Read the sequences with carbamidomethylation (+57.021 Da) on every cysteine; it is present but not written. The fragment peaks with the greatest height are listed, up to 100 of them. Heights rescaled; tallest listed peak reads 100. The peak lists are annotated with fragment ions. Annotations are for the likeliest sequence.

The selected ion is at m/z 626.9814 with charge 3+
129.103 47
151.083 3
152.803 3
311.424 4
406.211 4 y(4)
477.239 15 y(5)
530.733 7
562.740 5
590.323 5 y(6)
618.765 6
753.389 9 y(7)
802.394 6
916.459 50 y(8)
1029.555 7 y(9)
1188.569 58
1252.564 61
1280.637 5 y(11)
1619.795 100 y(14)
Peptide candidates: {"MKPNQNHIYYIAGSSR": "99%"}
Elemental formula: C82H127N25O24S | Calculated mass: 1877.9207 Da | Error: +0.9 ppm | Share of listed intensity explained: 49% | Bond coverage: 8 of 15 | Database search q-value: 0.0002 | Neutral mass: 1877.922 Da | Order taken from the database: M1-K2, P3-Q5, N6-H7, G13-R16

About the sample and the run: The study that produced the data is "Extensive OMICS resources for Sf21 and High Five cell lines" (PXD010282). Species listed for the study: Spodoptera frugiperda and Trichoplusia ni. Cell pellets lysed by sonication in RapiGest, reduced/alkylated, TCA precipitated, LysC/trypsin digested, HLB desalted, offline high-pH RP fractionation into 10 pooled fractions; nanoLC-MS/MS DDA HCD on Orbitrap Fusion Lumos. Experimental condition: strain: High Five; material: cells; extract: tryptic peptides, high pH reversed-phase prefractionated; method: MaxQuant Andromeda peak list, HCD FTMS. Proteolysis was carried out with trypsin. Where isotope peaks gave a fragment's charge, it was converted to its singly charged m/z.